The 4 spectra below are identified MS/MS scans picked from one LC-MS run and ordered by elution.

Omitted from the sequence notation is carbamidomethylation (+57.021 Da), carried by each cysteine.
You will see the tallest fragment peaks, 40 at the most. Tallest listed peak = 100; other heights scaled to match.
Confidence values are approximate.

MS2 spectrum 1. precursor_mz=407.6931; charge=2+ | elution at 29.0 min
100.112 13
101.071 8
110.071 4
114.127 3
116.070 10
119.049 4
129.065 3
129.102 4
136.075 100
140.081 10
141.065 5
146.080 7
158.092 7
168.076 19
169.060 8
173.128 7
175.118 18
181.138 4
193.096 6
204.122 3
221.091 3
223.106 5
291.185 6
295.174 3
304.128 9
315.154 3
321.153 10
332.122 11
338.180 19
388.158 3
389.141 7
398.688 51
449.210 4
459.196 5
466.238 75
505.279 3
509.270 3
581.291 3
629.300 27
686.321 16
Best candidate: QGYGAYR (prob. 0.99)
Modifications: none | Bond coverage: 5 of 6 | Precursor neutral mass: 813.372 Da
Assignments: y1 = 175.12, y2 = 338.18, y4 = 466.24, y5 = 629.30, y5²⁺ = 315.15, y6 = 686.32, y4-NH3 = 449.21, b2-H2O = 168.08, b2-NH3 = 169.06, b3-NH3 = 332.12, b4-H2O = 388.16, b4-NH3 = 389.14, b5-H2O = 459.20, a1 = 101.07, a2 = 158.09, a3 = 321.15, parent-H2O²⁺ = 398.69, int(GA) = 129.07, int(GY-CO) = 193.10, int(GY) = 221.09, Y immonium = 136.08

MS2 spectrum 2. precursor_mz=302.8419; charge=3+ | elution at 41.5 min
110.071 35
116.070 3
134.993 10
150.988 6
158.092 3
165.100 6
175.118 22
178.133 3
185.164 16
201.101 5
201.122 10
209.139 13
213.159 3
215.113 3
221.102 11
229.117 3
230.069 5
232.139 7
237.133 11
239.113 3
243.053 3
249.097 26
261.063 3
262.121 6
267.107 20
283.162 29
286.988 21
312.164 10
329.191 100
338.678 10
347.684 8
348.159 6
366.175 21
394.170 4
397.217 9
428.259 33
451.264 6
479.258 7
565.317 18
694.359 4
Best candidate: LVEHVPGR (prob. 0.99)
Modifications: none | Bond coverage: 7 of 7 | Precursor neutral mass: 905.504 Da
Assignments: y1 = 175.12, y2 = 232.14, y3 = 329.19, y3²⁺ = 165.10, y4 = 428.26, y5 = 565.32, y5²⁺ = 283.16, y6 = 694.36, y6²⁺ = 347.68, y7²⁺ = 397.22, b2 = 213.16, b4 = 479.26, y1-NH3 = 158.09, y2-NH3 = 215.11, y3-NH3 = 312.16, y6-H2O²⁺ = 338.68, a2 = 185.16, a4 = 451.26, int(VE-CO) = 201.12, int(HV-CO) = 209.14, int(VE) = 229.12, int(HV) = 237.13, int(EH-CO) = 239.11, int(EH-H2O) = 249.10, int(EH) = 267.11, int(VEH) = 366.18, H immonium = 110.07

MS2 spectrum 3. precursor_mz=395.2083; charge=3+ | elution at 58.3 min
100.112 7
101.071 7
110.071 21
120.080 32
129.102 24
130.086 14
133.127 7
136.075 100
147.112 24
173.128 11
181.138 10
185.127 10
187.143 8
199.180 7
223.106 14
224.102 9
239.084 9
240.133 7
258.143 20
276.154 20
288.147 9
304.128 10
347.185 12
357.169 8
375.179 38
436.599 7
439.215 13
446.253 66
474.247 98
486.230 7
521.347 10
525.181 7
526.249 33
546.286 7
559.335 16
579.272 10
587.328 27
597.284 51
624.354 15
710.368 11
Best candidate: RMSVLASYEK (prob. 0.99)
Modifications: none | Bond coverage: 8 of 9 | Precursor neutral mass: 1182.603 Da
Assignments: y1 = 147.11, y2 = 276.15, y3 = 439.22, y4 = 526.25, y5 = 597.28, y6 = 710.37, b2 = 288.15, b3 = 375.18, b4 = 474.25, b5 = 587.33, y1-H2O = 129.10, y1-NH3 = 130.09, y2-H2O = 258.14, y5-H2O = 579.27, b3-H2O = 357.17, a3 = 347.19, a4 = 446.25, a5 = 559.34, int(LA) = 185.13, Y immonium = 136.08

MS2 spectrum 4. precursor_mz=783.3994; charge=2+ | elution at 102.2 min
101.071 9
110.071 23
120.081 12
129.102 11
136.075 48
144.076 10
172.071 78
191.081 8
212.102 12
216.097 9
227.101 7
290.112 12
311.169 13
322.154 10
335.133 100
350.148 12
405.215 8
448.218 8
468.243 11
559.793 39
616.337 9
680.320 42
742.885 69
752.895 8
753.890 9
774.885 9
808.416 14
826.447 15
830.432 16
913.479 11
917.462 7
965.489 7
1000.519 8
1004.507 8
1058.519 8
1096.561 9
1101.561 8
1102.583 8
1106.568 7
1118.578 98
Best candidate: (carb)-QYLPNVKPDSSFK (prob. 0.99)
Modifications: carbamylation on the N-terminus | Bond coverage: 6 of 12 | Precursor neutral mass: 1564.784 Da
Assignments: y4 = 468.24, y6 = 680.32, y7 = 808.42, y10 = 1118.58, y10²⁺ = 559.79, y11²⁺ = 616.34, b1 = 172.07, b2 = 335.13, b3 = 448.22, y1-H2O = 129.10, y9-NH3 = 1004.51, y10-NH3 = 1101.56, a1 = 144.08, parent-NH3²⁺ = 774.89, int(PN) = 212.10, int(PNV) = 311.17, Q immonium = 101.07, F immonium = 120.08, Y immonium = 136.08

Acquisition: Sample origin: Homo sapiens. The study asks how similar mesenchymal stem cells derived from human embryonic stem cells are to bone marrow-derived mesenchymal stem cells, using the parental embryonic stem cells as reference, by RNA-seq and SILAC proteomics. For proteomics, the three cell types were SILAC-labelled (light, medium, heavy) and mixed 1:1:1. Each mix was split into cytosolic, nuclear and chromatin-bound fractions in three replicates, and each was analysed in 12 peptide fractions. Sample conditions: material: cultured cells; method: SILAC triplex (light, medium, heavy), Q Exactive HCD DDA; mixed cell types: embryonic stem cells, embryonic stem cell-derived MSC, bone marrow-derived MSC; extract: chromatin-bound protein fraction; fraction: 11. The digestion used trypsin. Which fragmentation method? HCD.